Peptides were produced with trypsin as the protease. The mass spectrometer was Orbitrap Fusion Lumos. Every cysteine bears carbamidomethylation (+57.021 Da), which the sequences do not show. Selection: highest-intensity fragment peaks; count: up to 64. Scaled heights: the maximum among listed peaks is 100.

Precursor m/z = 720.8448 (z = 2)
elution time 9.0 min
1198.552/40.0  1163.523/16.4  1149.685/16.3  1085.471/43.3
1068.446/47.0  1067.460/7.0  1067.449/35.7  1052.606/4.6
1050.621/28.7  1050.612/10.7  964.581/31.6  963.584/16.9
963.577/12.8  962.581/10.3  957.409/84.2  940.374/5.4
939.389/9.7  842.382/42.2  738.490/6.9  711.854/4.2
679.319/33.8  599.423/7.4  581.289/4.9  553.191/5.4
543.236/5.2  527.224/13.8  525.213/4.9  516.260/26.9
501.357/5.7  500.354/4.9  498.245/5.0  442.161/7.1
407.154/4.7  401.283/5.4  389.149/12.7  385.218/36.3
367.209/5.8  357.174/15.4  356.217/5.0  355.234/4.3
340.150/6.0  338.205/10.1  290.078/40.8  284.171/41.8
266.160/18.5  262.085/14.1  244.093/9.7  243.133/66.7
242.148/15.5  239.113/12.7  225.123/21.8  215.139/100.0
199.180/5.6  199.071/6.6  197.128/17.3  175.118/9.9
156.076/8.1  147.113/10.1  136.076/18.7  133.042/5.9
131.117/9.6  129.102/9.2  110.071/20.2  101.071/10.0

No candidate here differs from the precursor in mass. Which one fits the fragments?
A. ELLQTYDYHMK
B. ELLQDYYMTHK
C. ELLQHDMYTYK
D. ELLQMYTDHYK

B. Ion types: b and y; matched: 8 for A, 12 for B, 7 for C and 7 for D.

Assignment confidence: 99%
Fragment assignments: {"Q immonium": 101.07, "H immonium": 110.07, "y1-H2O": 129.10, "Y immonium": 136.08, "y1": 147.11, "a2": 215.14, "b2-H2O": 225.12, "internal-TH": 239.11, "internal-LQ": 242.15, "b2": 243.13, "internal-QD": 244.09, "y2-H2O": 266.16, "y2": 284.17, "b3-H2O": 338.21, "internal-LLQ": 355.23, "b3": 356.22, "internal-LQD": 357.17, "y3-H2O": 367.21, "y3": 385.22, "internal-QDY": 407.15, "internal-DYY": 442.16, "y4-H2O": 498.25, "y4": 516.26, "y8²⁺": 543.24, "b5-H2O": 581.29, "y5": 679.32, "y6": 842.38, "y7-H2O": 939.39, "y7-NH3": 940.37, "y7": 957.41, "y8-H2O": 1067.46, "y8-NH3": 1068.45, "y8": 1085.47, "y9": 1198.55}